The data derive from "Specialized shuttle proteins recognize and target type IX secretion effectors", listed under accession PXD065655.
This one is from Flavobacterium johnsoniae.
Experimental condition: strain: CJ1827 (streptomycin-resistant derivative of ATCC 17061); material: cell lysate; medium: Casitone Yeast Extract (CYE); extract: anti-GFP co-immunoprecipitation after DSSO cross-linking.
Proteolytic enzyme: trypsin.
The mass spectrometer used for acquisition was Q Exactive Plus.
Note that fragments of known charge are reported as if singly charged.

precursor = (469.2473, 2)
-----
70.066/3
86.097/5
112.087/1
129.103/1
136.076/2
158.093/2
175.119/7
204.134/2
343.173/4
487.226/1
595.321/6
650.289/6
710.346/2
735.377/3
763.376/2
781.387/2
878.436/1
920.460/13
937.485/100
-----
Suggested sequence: RADGSYIR
Conf.: secure
PTMs: none | Monoisotopic mass: 936.4777 Da | Bond coverage: 6 of 7 | Residues the ladder does not order: G4-S5
Assignments: p (937.485) | y1 (175.119) | b6 (650.289) | y5 (595.321) | imm(L/I) (86.097) | b3 (343.173) | a7 (735.377) | y7 (781.387) | b7 (763.376) | imm(Y) (136.076) | y6 (710.346) | y1-17 (158.093) | b5 (487.226) | imm(R-17) (112.087)